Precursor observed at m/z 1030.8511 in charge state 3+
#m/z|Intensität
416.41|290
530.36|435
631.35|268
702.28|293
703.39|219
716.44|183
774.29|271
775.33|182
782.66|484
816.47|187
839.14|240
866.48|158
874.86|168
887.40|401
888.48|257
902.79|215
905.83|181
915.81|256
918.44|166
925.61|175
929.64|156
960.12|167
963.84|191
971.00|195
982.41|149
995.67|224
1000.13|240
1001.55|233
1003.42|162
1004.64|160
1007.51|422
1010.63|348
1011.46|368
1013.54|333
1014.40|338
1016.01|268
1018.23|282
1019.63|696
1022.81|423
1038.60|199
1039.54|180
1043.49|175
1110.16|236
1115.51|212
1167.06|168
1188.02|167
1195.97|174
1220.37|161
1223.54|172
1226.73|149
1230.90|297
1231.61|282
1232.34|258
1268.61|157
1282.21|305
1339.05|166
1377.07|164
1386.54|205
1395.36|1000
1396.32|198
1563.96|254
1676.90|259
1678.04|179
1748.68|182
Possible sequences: {"(tmt)-MC(cam)PGVSGEDSSLLLATQVEGQATNLQR": "90%"}
Calculated monoisotopic mass: 3089.5324 Da
Error: -0.3 ppm
Matched intensity: 24%
Backbone bonds with an ion: 9 of 26
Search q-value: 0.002
Protein: Junction plakoglobin (JUP, P14923)
Location: 89-115
Protein's organism: Homo sapiens
Observed mass: 3089.531 Da
Peptide ends: one end was not made by the enzyme
Order not shown by the fragments: M1-V5, S6-G7, D9-Q17, V18-E19, G20-Q21, L25-R27
Peaks accounted for:
y3 416.41
y4 530.36
y5 631.35
y6 702.28
y8 887.40
y10 1115.51
y19²⁺ 1022.81
b5 774.29
b7 918.44
b22²⁺ 1230.90
y19-H2O²⁺ 1013.54
b10-H2O 1231.61
y8 13C 888.48

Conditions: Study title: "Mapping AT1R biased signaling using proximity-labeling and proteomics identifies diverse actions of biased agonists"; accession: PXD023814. The sample analysed here came from Homo sapiens. Sample details: material: cells (streptavidin-enriched proximity-labeled proteins); genotype: doxycycline-inducible AT1R-APEX overexpression; extract: biotin-streptavidin enrichment; method: TMT multiplexed labeling, Orbitrap. The peptides come from proteins digested with trypsin. These are CID spectra. Expect fragment mass errors of up to 0.5 m/z.